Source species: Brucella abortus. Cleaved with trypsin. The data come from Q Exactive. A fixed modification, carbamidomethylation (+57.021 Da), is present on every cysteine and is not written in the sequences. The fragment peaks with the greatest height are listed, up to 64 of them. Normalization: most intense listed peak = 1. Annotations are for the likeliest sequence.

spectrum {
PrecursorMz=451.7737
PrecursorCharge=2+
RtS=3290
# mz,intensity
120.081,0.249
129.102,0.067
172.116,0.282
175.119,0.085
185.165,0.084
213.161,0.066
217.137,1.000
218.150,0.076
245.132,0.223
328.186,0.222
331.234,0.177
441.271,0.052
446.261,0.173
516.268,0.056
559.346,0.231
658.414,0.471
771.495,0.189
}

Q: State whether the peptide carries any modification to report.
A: No, none.

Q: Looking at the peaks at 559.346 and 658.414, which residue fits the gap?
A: Gap 99.068: valine (V), residue mass 99.068.

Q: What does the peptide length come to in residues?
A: The peptide has 8 residues.

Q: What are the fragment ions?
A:
ion	m/z
y2 +AK	218.150
y3 +L	331.234
y4 +D	446.261
y5 +I	559.346
y6 +V	658.414
y7 +L	771.495
b2 +ML	245.132
y1-H2O	129.102
a2	217.137
int LV-CO	185.165
int LV	213.161
int VID	328.186
int LVID	441.271

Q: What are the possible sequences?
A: MLVIDLAK [almost certain]

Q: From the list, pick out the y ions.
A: y2, y3, y4, y5, y6 and y7.

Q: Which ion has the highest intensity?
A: The ion a2 accounts for m/z 217.137: the first 2 residues (ML), charge 1+, minus CO.

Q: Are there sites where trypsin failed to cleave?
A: None.